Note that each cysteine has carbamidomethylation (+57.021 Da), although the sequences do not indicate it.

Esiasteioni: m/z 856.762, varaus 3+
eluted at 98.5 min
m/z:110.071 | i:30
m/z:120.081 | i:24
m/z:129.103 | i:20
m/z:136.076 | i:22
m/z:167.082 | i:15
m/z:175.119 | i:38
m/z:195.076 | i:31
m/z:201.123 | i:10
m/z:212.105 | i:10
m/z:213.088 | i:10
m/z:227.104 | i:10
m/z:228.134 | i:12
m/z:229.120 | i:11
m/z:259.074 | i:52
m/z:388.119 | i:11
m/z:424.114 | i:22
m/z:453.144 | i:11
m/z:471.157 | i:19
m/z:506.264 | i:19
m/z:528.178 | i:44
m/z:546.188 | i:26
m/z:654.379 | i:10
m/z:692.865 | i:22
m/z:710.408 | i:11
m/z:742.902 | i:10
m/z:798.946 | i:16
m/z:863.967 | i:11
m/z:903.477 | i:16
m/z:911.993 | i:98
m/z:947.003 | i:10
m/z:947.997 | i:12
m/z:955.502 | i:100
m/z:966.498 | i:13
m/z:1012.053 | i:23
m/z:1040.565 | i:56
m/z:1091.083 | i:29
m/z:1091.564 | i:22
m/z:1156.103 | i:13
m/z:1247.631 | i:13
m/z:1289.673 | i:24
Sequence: [-17.0265]-QM[+15.9949]ETGLSPEIVHFNLYPQPGRR, probability 0.90
Mods: cyclisation to pyroglutamate on the N-terminus and oxidation on M2 | Molecular formula: C114H174N32O34S | Monoisotopic mass: 2567.2591 Da | Share of listed intensity explained: 74% | Backbone bonds with an ion: 10 of 21 | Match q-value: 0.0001 | Precursor neutral mass: 2567.264 Da | Residues the ladder does not order: Q1-M2, P8-E9, I10-V11, H12-Y16, P17-R21
Fragment annotation:
m/z:110.071 | i:30 | label:imm. H
m/z:120.081 | i:24 | label:imm. F
m/z:129.103 | i:20 | label:n/a
m/z:136.076 | i:22 | label:imm. Y
m/z:167.082 | i:15 | label:n/a
m/z:175.119 | i:38 | label:y1
m/z:195.076 | i:31 | label:b2-CH4SO
m/z:201.123 | i:10 | label:internal LS
m/z:212.105 | i:10 | label:n/a
m/z:213.088 | i:10 | label:n/a
m/z:227.104 | i:10 | label:internal PE
m/z:228.134 | i:12 | label:internal NL
m/z:229.120 | i:11 | label:n/a
m/z:259.074 | i:52 | label:b2
m/z:388.119 | i:11 | label:b3
m/z:424.114 | i:22 | label:n/a
m/z:453.144 | i:11 | label:n/a
m/z:471.157 | i:19 | label:b4-H2O
m/z:506.264 | i:19 | label:n/a
m/z:528.178 | i:44 | label:b5-H2O
m/z:546.188 | i:26 | label:b5
m/z:654.379 | i:10 | label:n/a
m/z:692.865 | i:22 | label:y11²⁺
m/z:710.408 | i:11 | label:y6
m/z:742.902 | i:10 | label:n/a
m/z:798.946 | i:16 | label:y13²⁺
m/z:863.967 | i:11 | label:n/a
m/z:903.477 | i:16 | label:y15-NH3²⁺
m/z:911.993 | i:98 | label:y15²⁺
m/z:947.003 | i:10 | label:y16-NH3²⁺
m/z:947.997 | i:12 | label:n/a
m/z:955.502 | i:100 | label:y16²⁺
m/z:966.498 | i:13 | label:n/a
m/z:1012.053 | i:23 | label:y17²⁺
m/z:1040.565 | i:56 | label:y18²⁺
m/z:1091.083 | i:29 | label:y19²⁺
m/z:1091.564 | i:22 | label:n/a
m/z:1156.103 | i:13 | label:n/a
m/z:1247.631 | i:13 | label:n/a
m/z:1289.673 | i:24 | label:n/a

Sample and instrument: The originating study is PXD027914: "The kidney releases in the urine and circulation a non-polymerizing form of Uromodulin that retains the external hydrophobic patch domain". Sampled organism(s): Homo sapiens. Sample details: material: urine; method: Orbitrap Exploris 480, FAIMS 3 compensation voltages, 180 min gradient. Proteolysis: trypsin. Frag. method: HCD.